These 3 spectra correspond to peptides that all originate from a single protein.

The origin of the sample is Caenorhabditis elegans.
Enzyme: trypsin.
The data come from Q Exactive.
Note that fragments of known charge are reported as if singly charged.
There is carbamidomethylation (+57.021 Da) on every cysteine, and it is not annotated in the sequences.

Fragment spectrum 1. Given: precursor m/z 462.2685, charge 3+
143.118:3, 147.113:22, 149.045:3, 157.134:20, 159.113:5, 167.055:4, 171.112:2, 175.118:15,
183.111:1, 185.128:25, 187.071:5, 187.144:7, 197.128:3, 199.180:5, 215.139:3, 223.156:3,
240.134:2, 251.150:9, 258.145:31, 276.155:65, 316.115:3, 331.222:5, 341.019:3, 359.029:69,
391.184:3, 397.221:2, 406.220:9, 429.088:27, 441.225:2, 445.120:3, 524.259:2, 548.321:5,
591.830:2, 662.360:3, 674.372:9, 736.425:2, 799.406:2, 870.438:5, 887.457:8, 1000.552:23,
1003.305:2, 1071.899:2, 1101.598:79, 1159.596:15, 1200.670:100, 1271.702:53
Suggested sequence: LAVTLANELERR
P(correct): 99%
Fragment annotation: y1 = 175.118; y2 = 331.222; y8 = 1000.552; y9 = 1101.598; y10 = 1200.670; y11 = 1271.702; b2 = 185.128; y6-NH3 = 799.406; y7-NH3 = 870.438; y10-H2O²⁺ = 591.830; a2 = 157.134; internal AV-CO = 143.118; internal AV = 171.112; internal TL-CO = 187.144; internal TL-H2O = 197.128; internal TL = 215.139

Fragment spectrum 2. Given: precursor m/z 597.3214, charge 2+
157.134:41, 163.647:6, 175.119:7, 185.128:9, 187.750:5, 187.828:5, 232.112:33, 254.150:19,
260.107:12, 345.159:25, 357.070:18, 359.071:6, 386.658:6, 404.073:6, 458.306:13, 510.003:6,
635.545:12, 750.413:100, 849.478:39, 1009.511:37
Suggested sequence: ALCVYEIAVR
P(correct): 99%
Fragment annotation: y1 = 175.119; y4 = 458.306; y6 = 750.413; y7 = 849.478; y8 = 1009.511; b2 = 185.128; b3 = 345.159; a2 = 157.134; internal CV-CO = 232.112; internal CV = 260.107

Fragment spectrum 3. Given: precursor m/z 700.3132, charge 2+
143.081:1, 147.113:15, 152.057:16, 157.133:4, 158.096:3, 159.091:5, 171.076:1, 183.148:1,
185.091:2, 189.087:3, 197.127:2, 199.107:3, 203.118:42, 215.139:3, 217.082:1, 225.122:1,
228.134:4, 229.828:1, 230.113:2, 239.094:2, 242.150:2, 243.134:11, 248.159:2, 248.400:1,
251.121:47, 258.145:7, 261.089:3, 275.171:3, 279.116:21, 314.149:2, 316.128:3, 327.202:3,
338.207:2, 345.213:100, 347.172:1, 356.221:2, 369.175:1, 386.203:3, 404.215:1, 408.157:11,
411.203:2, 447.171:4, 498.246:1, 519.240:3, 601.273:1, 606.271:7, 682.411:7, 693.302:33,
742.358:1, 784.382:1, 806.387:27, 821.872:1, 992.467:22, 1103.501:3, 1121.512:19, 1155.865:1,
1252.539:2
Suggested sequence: FMEWLSSDEQK
P(correct): 99%
Fragment annotation: y1 = 147.113; y2 = 275.171; y3 = 404.215; y4 = 519.240; y5 = 606.271; y6 = 693.302; y7 = 806.387; y8 = 992.467; y9 = 1121.512; y10 = 1252.539; b2 = 279.116; b3 = 408.157; y2-NH3 = 258.145; y3-H2O = 386.203; y9-H2O = 1103.501; a2 = 251.121; internal ME = 261.089; internal EW = 316.128; internal MEW = 447.171; imm W = 159.091

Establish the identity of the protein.
Uncharacterized helicase C28H8.3 (C28H8.3, Q09475).